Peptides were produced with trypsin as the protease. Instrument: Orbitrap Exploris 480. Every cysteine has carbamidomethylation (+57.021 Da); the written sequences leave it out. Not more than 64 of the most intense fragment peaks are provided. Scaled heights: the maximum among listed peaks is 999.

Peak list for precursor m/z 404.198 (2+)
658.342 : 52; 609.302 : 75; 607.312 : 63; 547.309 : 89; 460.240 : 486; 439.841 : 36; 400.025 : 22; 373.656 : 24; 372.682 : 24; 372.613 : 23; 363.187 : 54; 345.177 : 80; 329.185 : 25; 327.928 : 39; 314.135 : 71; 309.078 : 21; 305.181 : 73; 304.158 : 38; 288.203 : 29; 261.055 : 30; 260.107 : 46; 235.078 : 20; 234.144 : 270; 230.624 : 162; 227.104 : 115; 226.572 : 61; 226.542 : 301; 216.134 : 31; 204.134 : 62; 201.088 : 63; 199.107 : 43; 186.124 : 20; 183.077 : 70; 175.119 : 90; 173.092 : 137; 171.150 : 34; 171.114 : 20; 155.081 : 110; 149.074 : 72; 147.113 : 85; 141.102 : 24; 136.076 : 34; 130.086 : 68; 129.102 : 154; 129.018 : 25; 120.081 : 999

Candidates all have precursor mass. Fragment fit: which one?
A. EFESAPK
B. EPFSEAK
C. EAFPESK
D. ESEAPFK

Choice C, EAFPESK. Number of matched b and y ions: 1 for A, 2 for B, 8 for C and 1 for D.

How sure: 99%
Marked peaks:
m/z 120.081: imm F
m/z 129.102: y1-H2O+
m/z 130.086: y1-NH3+
m/z 147.113: y1+
m/z 173.092: a2+
m/z 183.077: b2-H2O+
m/z 199.107: PE-CO internal
m/z 201.088: b2+
m/z 216.134: y2-H2O+
m/z 227.104: PE internal
m/z 230.624: y4++
m/z 234.144: y2+
m/z 304.158: y5++
m/z 314.135: PES internal
m/z 345.177: y3-H2O+
m/z 363.187: y3+
m/z 460.240: y4+
m/z 607.312: y5+